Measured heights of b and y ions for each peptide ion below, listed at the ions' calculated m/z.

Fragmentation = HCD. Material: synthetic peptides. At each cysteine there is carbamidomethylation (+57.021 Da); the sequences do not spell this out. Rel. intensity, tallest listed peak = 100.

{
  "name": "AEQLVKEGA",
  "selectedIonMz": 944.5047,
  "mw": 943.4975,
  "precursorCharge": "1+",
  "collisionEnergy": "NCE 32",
  "mass_to_charge": [798.436, 541.298, 503.282, 442.230, 404.214, 329.146],
  "ab": [31, 21, 13, 66, 50, 100],
  "assignment": ["b7", "b5", "y5", "b4", "y4", "b3"]
}

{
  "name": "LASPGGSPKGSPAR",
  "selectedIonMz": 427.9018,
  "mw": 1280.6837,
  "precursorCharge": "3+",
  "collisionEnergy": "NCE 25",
  "mass_to_charge": [712.410, 584.807, 549.289, 505.773, 487.262, 483.256, 457.246, 428.735, 272.160, 185.128, 175.119],
  "ab": [5, 37, 100, 65, 4, 68, 13, 7, 9, 24, 4],
  "assignment": ["y7", "y13 2+", "y12 2+", "y11 2+", "y5", "b6", "y10 2+", "y9 2+", "b3", "b2", "y1"]
}

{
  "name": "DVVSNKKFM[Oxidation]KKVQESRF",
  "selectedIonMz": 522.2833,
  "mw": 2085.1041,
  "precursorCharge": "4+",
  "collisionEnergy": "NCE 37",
  "mass_to_charge": [1021.579, 893.484, 886.977, 843.461, 786.440, 765.389, 722.392, 666.321, 658.345, 624.677, 591.654, 584.811, 562.643, 538.262, 524.629, 511.293, 447.246, 409.219, 215.103, 166.086],
  "ab": [8, 32, 16, 10, 18, 79, 36, 73, 38, 88, 100, 10, 26, 28, 20, 10, 27, 37, 86, 46],
  "assignment": ["y8", "y7", "y14 2+", "y13 2+", "y12 2+", "y6", "y11 2+", "y5", "y10 2+", "y15 3+", "y14 3+", "y9 2+", "y13 3+", "y4", "y12 3+", "y8 2+", "y7 2+", "y3", "b2", "y1"]
}

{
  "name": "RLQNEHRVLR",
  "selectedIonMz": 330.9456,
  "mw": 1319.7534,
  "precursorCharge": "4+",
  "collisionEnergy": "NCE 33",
  "mass_to_charge": [512.294, 462.262, 398.251, 387.271, 340.719, 288.203, 272.190, 270.192, 227.482, 175.119],
  "ab": [15, 14, 38, 29, 58, 19, 29, 74, 10, 100],
  "assignment": ["b4", "y7 2+", "b3", "y3", "y5 2+", "y2", "y4 2+", "b2", "y5 3+", "y1"]
}

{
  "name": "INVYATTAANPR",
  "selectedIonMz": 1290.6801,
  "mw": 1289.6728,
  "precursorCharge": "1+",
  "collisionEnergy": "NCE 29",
  "mass_to_charge": [1019.516, 905.473, 834.436, 801.421, 763.398, 662.351, 629.337, 561.303, 528.289, 457.252, 386.215, 327.203, 272.172, 228.134, 175.119],
  "ab": [33, 38, 21, 16, 13, 13, 20, 21, 21, 18, 17, 24, 100, 11, 9],
  "assignment": ["b10", "b9", "b8", "y8", "b7", "b6", "y6", "b5", "y5", "y4", "y3", "b3", "y2", "b2", "y1"]
}

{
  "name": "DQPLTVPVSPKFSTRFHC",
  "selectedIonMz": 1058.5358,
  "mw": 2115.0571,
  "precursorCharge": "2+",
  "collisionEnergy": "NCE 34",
  "mass_to_charge": [1662.842, 1561.794, 1462.726, 1365.673, 1266.605, 1179.573, 1001.022, 954.425, 937.499, 936.993, 888.467, 831.925, 807.357, 781.401, 731.867, 720.325, 683.340, 633.806, 590.290, 555.277, 454.230, 341.146, 316.107, 244.093, 179.048],
  "ab": [8, 11, 100, 3, 10, 16, 3, 6, 3, 8, 2, 2, 4, 4, 15, 2, 2, 6, 3, 7, 5, 10, 3, 29, 7],
  "assignment": ["y14", "y13", "y12", "y11", "y10", "y9", "y17 2+", "y7", "b9", "y16 2+", "y15 2+", "y14 2+", "y6", "y13 2+", "y12 2+", "y5", "y11 2+", "y10 2+", "y9 2+", "b5", "b4", "b3", "y2", "b2", "y1"]
}

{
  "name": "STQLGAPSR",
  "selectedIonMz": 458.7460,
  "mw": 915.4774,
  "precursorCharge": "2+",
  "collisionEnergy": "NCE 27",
  "mass_to_charge": [728.405, 600.346, 487.262, 487.251, 430.241, 364.706, 359.204, 317.146, 189.087, 175.119],
  "ab": [18, 52, 100, 100, 20, 8, 47, 20, 19, 11],
  "assignment": ["y7", "y6", "y5", "b5", "y4", "y7 2+", "y3", "b3", "b2", "y1"]
}

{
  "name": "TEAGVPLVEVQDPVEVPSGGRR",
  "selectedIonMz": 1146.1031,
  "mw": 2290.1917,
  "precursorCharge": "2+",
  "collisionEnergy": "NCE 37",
  "mass_to_charge": [1053.580, 917.495, 728.416, 698.371, 629.348, 458.225, 359.156, 302.135, 231.098, 175.119],
  "ab": [100, 17, 14, 7, 20, 11, 34, 12, 26, 32],
  "assignment": ["y10", "y17 2+", "y7", "y13 2+", "y6", "b5", "b4", "b3", "b2", "y1"]
}

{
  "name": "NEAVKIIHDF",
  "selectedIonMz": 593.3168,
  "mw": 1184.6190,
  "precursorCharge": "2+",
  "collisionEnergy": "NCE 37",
  "mass_to_charge": [942.541, 871.504, 772.435, 768.461, 655.377, 644.340, 531.256, 418.172, 414.198, 315.130, 281.113, 244.093, 166.086],
  "ab": [14, 9, 32, 10, 18, 22, 20, 97, 12, 66, 13, 100, 81],
  "assignment": ["y8", "y7", "y6", "b7", "b6", "y5", "y4", "y3", "b4", "b3", "y2", "b2", "y1"]
}

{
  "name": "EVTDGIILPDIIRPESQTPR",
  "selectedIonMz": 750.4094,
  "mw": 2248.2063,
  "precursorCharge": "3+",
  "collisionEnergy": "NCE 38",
  "mass_to_charge": [1011.055, 960.531, 903.018, 874.507, 817.965, 814.405, 761.423, 704.881, 656.354, 615.298, 598.841, 588.310, 502.214, 272.172, 229.118, 175.119],
  "ab": [26, 16, 43, 11, 100, 21, 45, 55, 5, 5, 42, 11, 6, 8, 17, 15],
  "assignment": ["y18 2+", "y17 2+", "y16 2+", "y15 2+", "y14 2+", "y7", "y13 2+", "y12 2+", "y11 2+", "b6", "y10 2+", "y5", "b5", "y2", "b2", "y1"]
}

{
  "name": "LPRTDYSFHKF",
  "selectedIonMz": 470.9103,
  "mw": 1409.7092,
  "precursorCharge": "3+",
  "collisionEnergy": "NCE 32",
  "mass_to_charge": [1044.479, 980.484, 943.431, 833.415, 828.404, 746.383, 665.341, 649.320, 623.322, 600.793, 583.320, 578.309, 559.275, 431.240, 414.706, 367.245, 333.174, 294.181, 292.164, 289.658, 216.124, 211.144, 166.086],
  "ab": [1, 6, 1, 6, 4, 10, 14, 100, 6, 6, 45, 10, 2, 22, 6, 1, 5, 36, 6, 4, 3, 1, 17],
  "assignment": ["y8", "b8", "y7", "b7", "y6", "b6", "y5", "y10 2+", "b10 2+", "y9 2+", "b5", "y4", "b9 2+", "y3", "y6 2+", "b3", "y5 2+", "y2", "b5 2+", "y4 2+", "y3 2+", "b2", "y1"]
}

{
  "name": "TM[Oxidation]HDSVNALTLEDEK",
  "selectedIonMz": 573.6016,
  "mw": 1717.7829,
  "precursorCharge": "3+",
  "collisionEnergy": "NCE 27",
  "mass_to_charge": [1032.521, 985.441, 918.478, 872.357, 847.441, 809.375, 801.320, 734.357, 687.277, 633.309, 588.208, 543.748, 520.225, 501.176, 493.224, 436.682, 424.224, 401.163, 391.182, 386.149, 367.682, 344.142, 317.158, 294.608, 276.155, 249.090, 147.113],
  "ab": [6, 4, 10, 45, 23, 1, 13, 100, 11, 34, 6, 7, 19, 3, 3, 29, 3, 16, 9, 2, 5, 2, 2, 1, 13, 2, 3],
  "assignment": ["y9", "b9", "y8", "b8", "y7", "y14 2+", "b7", "y6", "b6", "y5", "b5", "b10 2+", "y4", "b4", "b9 2+", "b8 2+", "y7 2+", "b7 2+", "y3", "b3", "y6 2+", "b6 2+", "y5 2+", "b5 2+", "y2", "b2", "y1"]
}

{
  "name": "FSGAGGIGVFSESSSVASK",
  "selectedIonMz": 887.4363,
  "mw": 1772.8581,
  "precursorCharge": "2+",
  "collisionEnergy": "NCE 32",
  "mass_to_charge": [1411.706, 1354.685, 1297.663, 1184.579, 1127.558, 1028.490, 881.421, 794.389, 746.383, 665.346, 590.293, 578.314, 491.282, 477.209, 420.188, 404.250, 363.166, 305.182, 292.129, 235.108, 234.145, 147.113],
  "ab": [23, 14, 11, 100, 18, 82, 40, 12, 7, 29, 12, 14, 19, 10, 7, 8, 8, 25, 22, 9, 13, 17],
  "assignment": ["y15", "y14", "y13", "y12", "y11", "y10", "y9", "y8", "b9", "y7", "b7", "y6", "y5", "b6", "b5", "y4", "b4", "y3", "b3", "b2", "y2", "y1"]
}

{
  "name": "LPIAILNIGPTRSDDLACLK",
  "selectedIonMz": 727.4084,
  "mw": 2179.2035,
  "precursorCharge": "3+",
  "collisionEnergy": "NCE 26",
  "mass_to_charge": [1034.067, 985.541, 961.014, 928.999, 893.480, 836.938, 788.938, 780.396, 723.375, 719.376, 666.832, 638.322, 604.349, 508.349, 395.265, 324.228, 211.144, 147.113],
  "ab": [22, 70, 15, 100, 56, 61, 8, 32, 22, 44, 22, 72, 9, 12, 23, 16, 45, 26],
  "assignment": ["y19 2+", "y18 2+", "b18 2+", "y17 2+", "y16 2+", "y15 2+", "b15 2+", "y14 2+", "y13 2+", "y6", "y12 2+", "y11 2+", "y5", "b5", "b4", "b3", "b2", "y1"]
}